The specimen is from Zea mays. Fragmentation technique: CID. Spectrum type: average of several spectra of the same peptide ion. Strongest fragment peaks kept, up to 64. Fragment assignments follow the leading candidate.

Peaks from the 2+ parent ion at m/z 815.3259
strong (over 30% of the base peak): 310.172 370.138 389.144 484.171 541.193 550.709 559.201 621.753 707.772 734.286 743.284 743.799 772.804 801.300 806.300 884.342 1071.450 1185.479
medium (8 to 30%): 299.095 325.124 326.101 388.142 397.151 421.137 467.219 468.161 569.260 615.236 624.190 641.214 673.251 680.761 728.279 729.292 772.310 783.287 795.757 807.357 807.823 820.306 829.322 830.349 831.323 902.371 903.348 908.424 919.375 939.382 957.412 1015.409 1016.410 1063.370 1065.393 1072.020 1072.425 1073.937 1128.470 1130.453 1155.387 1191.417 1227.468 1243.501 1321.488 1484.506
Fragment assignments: 310.17 y_2+ +YK, 728.28 y_5+ +C(+57.02)EE, 829.32 y_6+ +T, 957.41 y_8+ +GA, 1071.45 y_10+ +GG, 1128.47 y_11+ +G, 1185.48 y_12+ +G, 621.75 y_13++ +G, 707.77 y_15++ +GD, 743.28 y_16++ +A, 388.14 b_5+, 559.20 b_8+ +GGG, 673.25 b_10+ +GG, 801.30 b_12+ +GA, 902.37 b_13+ +T, 1191.42 b_15+ +C(+57.02)E, 939.38 y_8-H2O+, 734.29 y_16-H2O++, 370.14 b_5-H2O+, 484.17 b_7-H2O+, 541.19 b_8-H2O+, 783.29 b_12-H2O+, 884.34 b_13-H2O+, 806.30 parent-H2O++, 729.29 y_5+ isotope, 743.80 y_16++ isotope
Best hit: SGAGDGGGGGGATC(+57.02)EEYK (near certain)
Modifications: carbamidomethylation on C14 | Monoisotopic mass: 1628.6373 Da | Backbone bonds with an ion: 11 of 17